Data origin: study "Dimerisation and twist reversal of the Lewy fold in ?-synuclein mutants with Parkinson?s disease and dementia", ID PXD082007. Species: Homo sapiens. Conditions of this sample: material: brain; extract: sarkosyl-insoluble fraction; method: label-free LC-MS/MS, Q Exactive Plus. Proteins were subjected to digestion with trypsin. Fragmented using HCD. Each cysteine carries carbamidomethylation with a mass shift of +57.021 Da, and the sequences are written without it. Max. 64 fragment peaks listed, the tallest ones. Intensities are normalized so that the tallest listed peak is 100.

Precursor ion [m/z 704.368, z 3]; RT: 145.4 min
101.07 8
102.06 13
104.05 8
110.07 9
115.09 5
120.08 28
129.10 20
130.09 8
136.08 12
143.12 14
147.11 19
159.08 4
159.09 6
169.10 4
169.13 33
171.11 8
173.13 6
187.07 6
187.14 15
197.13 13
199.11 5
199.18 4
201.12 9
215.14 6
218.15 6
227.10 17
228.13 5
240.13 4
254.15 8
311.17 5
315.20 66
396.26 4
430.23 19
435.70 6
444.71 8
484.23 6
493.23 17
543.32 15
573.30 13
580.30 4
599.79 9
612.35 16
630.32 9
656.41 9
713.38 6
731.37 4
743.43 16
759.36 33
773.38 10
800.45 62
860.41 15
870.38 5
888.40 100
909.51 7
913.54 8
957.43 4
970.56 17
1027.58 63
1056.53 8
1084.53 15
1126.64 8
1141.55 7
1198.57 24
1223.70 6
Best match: DTRSLGEEPVGGLGSLLDPAK (0.99)
PTMs: none
Calculated mass: 2110.0906 Da
Cleavages seen: 15 of 20
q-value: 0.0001
From protein: SH3 and multiple ankyrin repeat domains protein 3 (SHANK3, Q9BYB0)
Protein positions: 1582-1602
Species: Homo sapiens
Precursor neutral mass: 2110.082 Da
Residues the ladder does not order: D1-L5, S15-L16
Identified fragments: 147.11 (y1), 218.15 (y2), 315.20 (y3), 430.23 (y4), 543.32 (y5), 743.43 (y7), 800.45 (y8), 913.54 (y9), 970.56 (y10), 1027.58 (y11), 1126.64 (y12), 1223.70 (y13), 612.35 (y13^2+), 573.30 (b5), 630.32 (b6), 759.36 (b7), 888.40 (b8), 444.71 (b8^2+), 493.23 (b9^2+), 1084.53 (b10), 1141.55 (b11), 1198.57 (b12), 599.79 (b12^2+), 129.10 (y1-H2O), 130.09 (y1-NH3), 201.12 (y2-NH3), 435.70 (b8-H2O^2+), 484.23 (b9-H2O^2+), 731.37 (a7), 860.41 (a8), 1056.53 (a10), 143.12 (int LG-CO), 159.08 (int GE-CO), 169.10 (int PA), 169.13 (int PV-CO), 171.11 (int LG), 187.07 (int GE), 197.13 (int PV), 199.11 (int EP-CO), 227.10 (int EP), 228.13 (int GGL), 254.15 (int PVG), 311.17 (int PVGG), 102.06 (imm. E)